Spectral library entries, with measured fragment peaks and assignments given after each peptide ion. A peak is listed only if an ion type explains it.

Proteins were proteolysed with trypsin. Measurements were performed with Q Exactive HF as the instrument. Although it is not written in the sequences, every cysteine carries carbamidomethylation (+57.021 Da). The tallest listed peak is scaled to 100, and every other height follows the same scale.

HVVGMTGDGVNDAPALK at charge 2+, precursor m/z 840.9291
productMz = 129.102 abundance = 13 ann = y1-H2O;
productMz = 130.086 abundance = 6 ann = y1-NH3;
productMz = 147.113 abundance = 10 ann = y1;
productMz = 169.097 abundance = 6 ann = internal AP;
productMz = 209.140 abundance = 100 ann = a2;
productMz = 237.135 abundance = 92 ann = b2;
productMz = 260.196 abundance = 7 ann = y2;
productMz = 282.180 abundance = 5 ann = internal PAL;
productMz = 318.193 abundance = 37 ann = b3-H2O;
productMz = 336.202 abundance = 17 ann = b3;
productMz = 393.224 abundance = 5 ann = b4;
productMz = 428.286 abundance = 42 ann = y4;
productMz = 499.324 abundance = 27 ann = y5;
productMz = 524.265 abundance = 11 ann = b5;
productMz = 614.351 abundance = 5 ann = y6;
productMz = 728.390 abundance = 8 ann = y7;
productMz = 797.363 abundance = 7 ann = b8;
productMz = 831.912 abundance = 6 ann = parent-H2O 2+;
productMz = 832.404 abundance = 8 ann = parent-NH3 2+;
productMz = 884.482 abundance = 13 ann = y9;
productMz = 953.443 abundance = 7 ann = b10;
productMz = 1056.533 abundance = 13 ann = y11;
productMz = 1157.581 abundance = 16 ann = y12;
productMz = 1182.526 abundance = 9 ann = b12;
productMz = 1236.537 abundance = 5 ann = b13-NH3;
productMz = 1237.542 abundance = 5 ann = b13-NH3 isotope;
productMz = 1253.564 abundance = 15 ann = b13;
productMz = 1288.615 abundance = 5 ann = y13;
productMz = 1345.646 abundance = 24 ann = y14;
productMz = 1421.632 abundance = 3 ann = b15;
productMz = 1444.708 abundance = 52 ann = y15;
productMz = 1543.774 abundance = 5 ann = y16
Est. probability: 90%